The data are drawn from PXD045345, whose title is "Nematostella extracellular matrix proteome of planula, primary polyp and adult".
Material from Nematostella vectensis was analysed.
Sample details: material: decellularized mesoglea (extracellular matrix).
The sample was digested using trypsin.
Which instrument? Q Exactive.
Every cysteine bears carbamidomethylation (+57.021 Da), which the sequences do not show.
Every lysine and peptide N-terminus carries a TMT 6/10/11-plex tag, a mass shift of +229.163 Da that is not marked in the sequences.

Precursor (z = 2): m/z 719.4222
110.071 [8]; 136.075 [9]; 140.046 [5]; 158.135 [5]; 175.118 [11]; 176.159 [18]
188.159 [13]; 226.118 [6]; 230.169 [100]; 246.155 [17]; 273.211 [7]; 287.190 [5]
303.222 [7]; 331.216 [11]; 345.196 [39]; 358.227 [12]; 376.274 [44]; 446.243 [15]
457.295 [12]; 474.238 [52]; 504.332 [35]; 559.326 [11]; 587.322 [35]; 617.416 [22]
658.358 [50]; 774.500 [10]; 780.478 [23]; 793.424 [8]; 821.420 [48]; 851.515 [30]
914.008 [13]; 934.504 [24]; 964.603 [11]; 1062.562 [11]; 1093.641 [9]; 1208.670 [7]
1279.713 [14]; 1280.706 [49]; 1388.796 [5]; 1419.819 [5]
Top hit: DEIAYIQK
Conf.: confident, 99%
Runners-up: none found
Formula: C60[13C]8H110N12[15N]2O19
Mass error: +1.2 ppm
Backbone bonds with an ion: 7 of 7
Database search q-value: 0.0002
Protein: Uncharacterized protein (NEMVEDRAFT_v1g238402, A7RHY2)
Protein positions: 245-252
Neutral mass: 1436.830 Da
Order taken from the database: none
Interpreted peaks: 376.274 = y1; 504.332 = y2; 617.416 = y3; 780.478 = y4; 851.515 = y5; 964.603 = y6; 1093.641 = y7; 345.196 = b1; 474.238 = b2; 587.322 = b3; 658.358 = b4; 821.420 = b5; 934.504 = b6; 1062.562 = b7; 446.243 = a2; 559.326 = a3; 793.424 = a5; 136.075 = immonium Y; 230.169 = intact tag